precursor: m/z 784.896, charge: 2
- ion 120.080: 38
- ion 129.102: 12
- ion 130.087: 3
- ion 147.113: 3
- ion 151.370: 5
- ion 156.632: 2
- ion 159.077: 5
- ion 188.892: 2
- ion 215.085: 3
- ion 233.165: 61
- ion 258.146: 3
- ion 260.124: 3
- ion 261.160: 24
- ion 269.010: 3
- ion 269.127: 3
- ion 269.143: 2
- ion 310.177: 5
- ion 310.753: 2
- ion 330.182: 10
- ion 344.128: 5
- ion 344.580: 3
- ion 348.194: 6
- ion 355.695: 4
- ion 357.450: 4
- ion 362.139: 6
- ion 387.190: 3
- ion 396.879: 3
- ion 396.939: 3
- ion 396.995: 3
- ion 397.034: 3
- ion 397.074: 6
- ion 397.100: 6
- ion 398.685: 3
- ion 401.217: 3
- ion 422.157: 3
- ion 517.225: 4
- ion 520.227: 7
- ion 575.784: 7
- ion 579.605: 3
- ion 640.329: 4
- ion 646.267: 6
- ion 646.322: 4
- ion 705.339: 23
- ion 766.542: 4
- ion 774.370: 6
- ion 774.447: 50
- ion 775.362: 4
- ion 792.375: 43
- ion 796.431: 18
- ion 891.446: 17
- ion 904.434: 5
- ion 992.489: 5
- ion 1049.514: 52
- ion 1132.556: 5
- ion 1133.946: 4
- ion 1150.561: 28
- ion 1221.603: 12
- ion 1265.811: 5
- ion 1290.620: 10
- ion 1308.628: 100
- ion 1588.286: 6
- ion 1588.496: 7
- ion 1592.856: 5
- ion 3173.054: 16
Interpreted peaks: y1 +K at 147.113, y4 +DEE at 520.227, y6 +GK at 705.339, y7 +S at 792.375, y8 +V at 891.446, y9 +T at 992.489, y10 +G at 1049.514, y11 +T at 1150.561, y11++ at 575.784, y12 +A at 1221.603, y13 +S at 1308.628, b2 +FI at 261.160, b3 +S at 348.194, y1-H2O at 129.102, y1-NH3 at 130.087, y2-H2O at 258.146, y3-H2O at 387.190, y7-H2O at 774.370, y11-H2O at 1132.556, y13-H2O at 1290.620, b3-H2O at 330.182, b4-H2O at 401.217, a2 at 233.165, int. SA at 159.077, int. SAT at 260.124, imm(F) at 120.080
ID: FISATGTVSGKDEEK
Assignment confidence: very strong
Other possibilities: -
PTMs: none
Molecular formula: C67H109N17O26
Calculated monoisotopic mass: 1567.7730 Da
Matched intensity: 68%
Bond coverage: 10 of 14
Protein match: Lipopolysaccharide transporter LptA (FUT82_04310, A0A0B7GYH7)

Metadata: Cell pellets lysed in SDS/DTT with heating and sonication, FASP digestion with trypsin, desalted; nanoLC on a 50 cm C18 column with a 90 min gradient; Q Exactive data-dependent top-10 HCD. Recorded for this sample: organism: Treponema phagedenis; material: cell pellet. The proteins were cleaved with trypsin. Instrument of acquisition: Q Exactive.